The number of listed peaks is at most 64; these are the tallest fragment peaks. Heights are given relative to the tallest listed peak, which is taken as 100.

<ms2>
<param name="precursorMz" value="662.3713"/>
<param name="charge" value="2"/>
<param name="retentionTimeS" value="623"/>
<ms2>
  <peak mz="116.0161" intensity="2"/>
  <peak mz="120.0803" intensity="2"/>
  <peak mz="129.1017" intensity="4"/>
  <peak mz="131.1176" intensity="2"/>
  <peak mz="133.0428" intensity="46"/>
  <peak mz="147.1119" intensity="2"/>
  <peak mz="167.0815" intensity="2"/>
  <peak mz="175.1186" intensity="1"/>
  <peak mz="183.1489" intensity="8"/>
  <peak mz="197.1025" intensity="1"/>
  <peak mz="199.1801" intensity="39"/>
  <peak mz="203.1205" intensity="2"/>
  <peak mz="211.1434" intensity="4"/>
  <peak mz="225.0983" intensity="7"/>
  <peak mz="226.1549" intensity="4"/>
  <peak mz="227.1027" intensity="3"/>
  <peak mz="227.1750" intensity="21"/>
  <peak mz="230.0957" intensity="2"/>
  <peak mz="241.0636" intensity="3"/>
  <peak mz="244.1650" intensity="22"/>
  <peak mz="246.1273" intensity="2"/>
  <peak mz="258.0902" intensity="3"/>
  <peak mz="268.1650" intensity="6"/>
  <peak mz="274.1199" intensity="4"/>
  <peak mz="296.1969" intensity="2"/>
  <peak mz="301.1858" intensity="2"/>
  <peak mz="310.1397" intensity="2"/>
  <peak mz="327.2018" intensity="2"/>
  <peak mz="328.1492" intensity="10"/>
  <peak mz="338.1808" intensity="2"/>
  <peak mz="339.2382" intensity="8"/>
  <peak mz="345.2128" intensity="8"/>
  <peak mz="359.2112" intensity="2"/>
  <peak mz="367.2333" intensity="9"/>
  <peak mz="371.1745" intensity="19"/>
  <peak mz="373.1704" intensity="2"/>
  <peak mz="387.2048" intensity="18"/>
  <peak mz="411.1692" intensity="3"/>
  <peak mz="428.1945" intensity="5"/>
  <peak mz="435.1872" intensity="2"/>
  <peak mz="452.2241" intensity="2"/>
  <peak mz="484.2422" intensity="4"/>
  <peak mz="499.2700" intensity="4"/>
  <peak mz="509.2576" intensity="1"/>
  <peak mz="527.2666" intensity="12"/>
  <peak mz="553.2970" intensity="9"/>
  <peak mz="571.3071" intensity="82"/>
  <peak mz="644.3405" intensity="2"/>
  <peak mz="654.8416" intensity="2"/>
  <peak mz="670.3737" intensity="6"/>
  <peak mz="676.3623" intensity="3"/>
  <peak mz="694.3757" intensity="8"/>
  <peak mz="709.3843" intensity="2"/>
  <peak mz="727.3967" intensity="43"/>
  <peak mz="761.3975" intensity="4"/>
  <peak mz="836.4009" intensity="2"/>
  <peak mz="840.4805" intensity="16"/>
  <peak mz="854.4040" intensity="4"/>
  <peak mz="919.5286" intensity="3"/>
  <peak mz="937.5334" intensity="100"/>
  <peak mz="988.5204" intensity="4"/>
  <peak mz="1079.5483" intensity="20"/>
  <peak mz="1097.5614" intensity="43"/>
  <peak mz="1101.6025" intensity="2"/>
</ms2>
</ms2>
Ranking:
- IIC[Carbamidomethyl]PIGVPETPK (0.99)
Chemical formula: C60H102N14O17S | Calculated monoisotopic mass: 1322.7268 Da | Precursor error: +0.9 ppm | Explained intensity: 86% | Cleavages seen: 9 of 11 | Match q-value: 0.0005 | Order not fixed by the main ion series: P8-E9
Fragment assignments: y1-H2O at 129.1017 | imm(C(cam)) at 133.0428 | y1 at 147.1119 | internal PI-CO at 183.1489 | a2 at 199.1801 | internal PI at 211.1434 | y2-H2O at 226.1549 | internal PE at 227.1027 | b2 at 227.1750 | internal C[Carbamidomethyl]P-CO at 230.0957 | y2 at 244.1650 | internal IC[Carbamidomethyl]-CO at 246.1273 | internal C[Carbamidomethyl]P at 258.0902 | internal PIG at 268.1650 | internal IC[Carbamidomethyl] at 274.1199 | internal PET-H2O at 310.1397 | y3-H2O at 327.2018 | internal PET at 328.1492 | y3 at 345.2128 | a3 at 359.2112 | internal PIGV at 367.2333 | internal IC[Carbamidomethyl]P at 371.1745 | b3 at 387.2048 | internal C[Carbamidomethyl]PIG at 428.1945 | y5-H2O at 553.2970 | y5 at 571.3071 | y6 at 670.3737 | y7-H2O at 709.3843 | y7 at 727.3967 | y8 at 840.4805 | y9-H2O at 919.5286 | y9 at 937.5334 | y10-H2O at 1079.5483 | y10 at 1097.5614

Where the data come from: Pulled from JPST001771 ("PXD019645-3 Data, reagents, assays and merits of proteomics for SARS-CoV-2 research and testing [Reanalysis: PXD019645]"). Sample conditions: material: cells. Proteins were proteolysed with trypsin. Instrument | Orbitrap Fusion Lumos.